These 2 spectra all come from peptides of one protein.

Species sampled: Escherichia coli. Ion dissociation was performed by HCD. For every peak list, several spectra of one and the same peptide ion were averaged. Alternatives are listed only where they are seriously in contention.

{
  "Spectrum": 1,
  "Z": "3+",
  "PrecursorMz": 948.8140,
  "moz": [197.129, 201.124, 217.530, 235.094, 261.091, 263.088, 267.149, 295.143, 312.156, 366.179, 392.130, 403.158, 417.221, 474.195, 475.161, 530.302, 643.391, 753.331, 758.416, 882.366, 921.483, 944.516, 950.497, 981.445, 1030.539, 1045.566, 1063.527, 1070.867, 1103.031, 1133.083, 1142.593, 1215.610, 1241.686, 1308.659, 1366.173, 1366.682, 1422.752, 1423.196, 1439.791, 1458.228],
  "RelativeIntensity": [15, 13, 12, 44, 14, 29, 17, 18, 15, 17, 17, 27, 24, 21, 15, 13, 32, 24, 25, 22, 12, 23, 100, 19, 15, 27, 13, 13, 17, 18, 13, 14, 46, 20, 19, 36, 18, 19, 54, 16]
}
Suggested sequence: LDDAEQLFAHHQPTPVTSVDLLGQGR
Chance of being right: 99%
Labelled peaks:
201.124: a2
417.221: y4
530.302: y5
643.391: y6
758.416: y7
921.483: y17(2+)
944.516: y9
1030.539: y19(2+)
1045.566: y10
1142.593: y21-NH3(2+)
1241.686: y12
1308.659: y24(2+)
1366.173: y25(2+)
1366.682: y25(2+) isotope
1422.752: y14-NH3
1439.791: y14

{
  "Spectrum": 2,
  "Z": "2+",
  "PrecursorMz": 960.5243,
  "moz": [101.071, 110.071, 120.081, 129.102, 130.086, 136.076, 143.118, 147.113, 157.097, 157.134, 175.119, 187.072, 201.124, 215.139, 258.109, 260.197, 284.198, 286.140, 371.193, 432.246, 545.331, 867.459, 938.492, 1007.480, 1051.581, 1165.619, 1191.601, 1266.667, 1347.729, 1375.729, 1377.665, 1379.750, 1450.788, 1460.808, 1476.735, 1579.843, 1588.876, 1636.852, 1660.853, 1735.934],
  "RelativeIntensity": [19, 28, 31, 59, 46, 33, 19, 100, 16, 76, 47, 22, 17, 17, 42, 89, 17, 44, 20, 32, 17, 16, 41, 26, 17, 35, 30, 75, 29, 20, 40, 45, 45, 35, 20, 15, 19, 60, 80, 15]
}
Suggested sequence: LAVGEALTNIAATQIGDIK with a sodium ion in place of a proton (+21.982 Da) (unlocalised)
Chance of being right: 99%
Labelled peaks:
101.071: imm(Q)
129.102: y1-H2O
130.086: y1-NH3
147.113: y1
157.097: VG internal
157.134: a2
187.072: GE internal
215.139: LT internal
258.109: GEA internal
260.197: y2
284.198: b3
286.140: VGE internal
371.193: GEAL internal
867.459: y8
938.492: y9
1051.581: y10
1165.619: y11
1266.667: y12
1379.750: y13
1450.788: y14
1579.843: y15
1636.852: y16
1660.853: b17
1735.934: y17

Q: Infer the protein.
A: Phosphoribosylformylglycinamidine synthase (purL, P15254).

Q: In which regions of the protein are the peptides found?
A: LDDAEQLFAHHQPTPVTSVDLLGQGR (143-168), LAVGEALTNIAATQIGDIK (714-732).

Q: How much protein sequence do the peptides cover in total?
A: Coverage by residue: 45 of 1295 (3%).